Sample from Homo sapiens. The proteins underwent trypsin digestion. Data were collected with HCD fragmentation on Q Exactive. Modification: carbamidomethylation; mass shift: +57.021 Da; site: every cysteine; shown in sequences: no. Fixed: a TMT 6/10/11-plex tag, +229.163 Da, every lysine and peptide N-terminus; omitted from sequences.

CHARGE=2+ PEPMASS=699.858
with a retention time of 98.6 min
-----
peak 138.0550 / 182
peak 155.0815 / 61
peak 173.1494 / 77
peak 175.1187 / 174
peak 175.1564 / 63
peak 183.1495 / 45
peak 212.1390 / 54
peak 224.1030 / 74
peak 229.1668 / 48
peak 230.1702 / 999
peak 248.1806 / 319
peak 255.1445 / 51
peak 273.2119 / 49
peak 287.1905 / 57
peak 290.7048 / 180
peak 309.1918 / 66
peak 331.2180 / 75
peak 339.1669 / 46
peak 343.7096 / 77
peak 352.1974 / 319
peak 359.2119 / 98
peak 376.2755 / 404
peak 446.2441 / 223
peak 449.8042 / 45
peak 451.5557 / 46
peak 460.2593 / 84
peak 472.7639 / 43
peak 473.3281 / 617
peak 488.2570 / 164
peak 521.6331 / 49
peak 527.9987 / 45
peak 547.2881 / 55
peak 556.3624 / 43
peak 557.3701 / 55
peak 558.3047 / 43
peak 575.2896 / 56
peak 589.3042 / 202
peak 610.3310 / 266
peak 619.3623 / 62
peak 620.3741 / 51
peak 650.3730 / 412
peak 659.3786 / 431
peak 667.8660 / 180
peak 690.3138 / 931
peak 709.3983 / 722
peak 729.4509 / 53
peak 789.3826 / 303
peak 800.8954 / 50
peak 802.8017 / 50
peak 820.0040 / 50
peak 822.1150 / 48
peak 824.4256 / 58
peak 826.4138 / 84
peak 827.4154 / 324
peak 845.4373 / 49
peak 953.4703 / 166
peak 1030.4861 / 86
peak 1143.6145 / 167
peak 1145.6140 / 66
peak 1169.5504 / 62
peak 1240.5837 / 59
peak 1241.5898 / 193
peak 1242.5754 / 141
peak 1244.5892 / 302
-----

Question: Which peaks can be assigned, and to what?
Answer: 175.1187 = y1; 610.3310 = y6; 709.3983 = y7; 824.4256 = y8; 953.4703 = y9; 331.2180 = b1; 446.2441 = b2; 575.2896 = b3; 690.3138 = b4; 789.3826 = b5; 1030.4861 = b8; 255.1445 = y2-NH3; 352.1974 = y3-NH3; 547.2881 = a3; 339.1669 = internal PSGP; 230.1702 = intact tag

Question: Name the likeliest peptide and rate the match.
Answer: TDEDVPSGPPR, 99%

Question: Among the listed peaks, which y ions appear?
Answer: y1, y6, y7, y8 and y9.

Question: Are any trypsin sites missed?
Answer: Missed cleavages: none.

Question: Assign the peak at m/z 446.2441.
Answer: The peak at m/z 446.2441 comes from b2, that is, the first 2 residues (TD), charge 1+.

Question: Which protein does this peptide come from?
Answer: Receptor-type tyrosine-protein phosphatase F (PTPRF, P10586), residues 703 to 713.